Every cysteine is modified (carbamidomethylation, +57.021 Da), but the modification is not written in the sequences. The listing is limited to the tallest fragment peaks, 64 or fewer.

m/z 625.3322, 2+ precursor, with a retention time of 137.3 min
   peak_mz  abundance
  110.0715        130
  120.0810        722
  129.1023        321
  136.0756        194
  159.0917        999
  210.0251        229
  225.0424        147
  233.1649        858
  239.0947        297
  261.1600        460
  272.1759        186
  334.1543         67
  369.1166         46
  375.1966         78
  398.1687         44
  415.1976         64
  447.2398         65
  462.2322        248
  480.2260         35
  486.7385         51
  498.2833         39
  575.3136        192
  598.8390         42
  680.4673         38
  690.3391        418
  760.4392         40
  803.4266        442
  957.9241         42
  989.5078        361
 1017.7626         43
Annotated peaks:
| m/z | ion |
|---|---|
| 159.0917 | imm W |
| 233.1649 | a2 |
| 120.0810 | imm F |
| 261.1600 | b2 |
| 803.4266 | y7 |
| 690.3391 | y6 |
| 989.5078 | b8 |
| 129.1023 | y1-18 |
| 462.2322 | y4 |
| 575.3136 | y5 |
| 375.1966 | y3 |
| 334.1543 | internal FW |
| 447.2398 | b3 |
| 415.1976 | internal WLD |
| 486.7385 | y8-17^2 |
Sequence: LFWLDLSNNK 99%
Chemical formula: C59H88N14O16; Calculated monoisotopic mass: 1248.6503 Da; Measured neutral mass: 1248.650 Da

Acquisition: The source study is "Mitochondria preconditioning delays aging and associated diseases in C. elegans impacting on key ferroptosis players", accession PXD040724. Sample organism: Caenorhabditis elegans. Sample details: material: whole worms; extract: tryptic digest of worm lysate. The proteins were cleaved with trypsin. For these measurements the instrument was Q Exactive.